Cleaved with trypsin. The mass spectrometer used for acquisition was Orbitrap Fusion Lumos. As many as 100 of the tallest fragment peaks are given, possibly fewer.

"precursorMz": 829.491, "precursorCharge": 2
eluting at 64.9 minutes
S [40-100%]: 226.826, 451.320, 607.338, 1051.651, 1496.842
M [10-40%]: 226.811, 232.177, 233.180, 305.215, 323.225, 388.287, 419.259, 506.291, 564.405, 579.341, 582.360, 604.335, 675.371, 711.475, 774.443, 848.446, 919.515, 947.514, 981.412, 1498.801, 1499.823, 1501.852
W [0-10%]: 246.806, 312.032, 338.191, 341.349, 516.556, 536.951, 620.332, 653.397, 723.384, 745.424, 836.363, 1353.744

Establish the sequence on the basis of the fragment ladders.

The neutral mass calculated from the precursor m/z 829.491 and charge 2+ is 1656.967 Da.

y series, C-terminal residue first, counted from water plus a proton (19.018):
y1 451.320: +432.302 = K(+304.21)
y2 564.405: +113.085 = L/I
y3 711.475: +147.070 = F
y(n) 1051.651: +340.176 = a gap, not read here
Subtract the last y ion from the whole peptide (MH+): 606.32 = a gap, not read here

Here is the b series, read from the N-terminus and starting from a proton (1.007):
b1 419.259: +418.252 = N with the terminal +304.21
b2 506.291: +87.032 = S
b3 607.338: +101.047 = T
b(n) 848.446: +241.108 = a gap, not read here
b(n) 947.514: +99.068 = V
Beyond the last b ion, up to the whole peptide (MH+, less water): 692.45 = a gap, not read here

Putting the steps together: (+304.21)-NST[gap 241.108]VFLK(+304.21). This is not a full sequence. Read L as L or I.

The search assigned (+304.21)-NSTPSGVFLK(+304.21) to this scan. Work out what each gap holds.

- PSG: calculated 241.106, observed 241.108
Calculated mass 1656.970 Da; observed 1656.967 Da.

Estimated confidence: 0.99
Interpreted peaks: intact tag = 305.215, b1 = 419.259, y1 = 451.320, b2 = 506.291, y2 = 564.405, a3 = 579.341, b3 = 607.338, y3 = 711.475, b6 = 848.446, a7 = 919.515, b7 = 947.514, y7 = 1051.651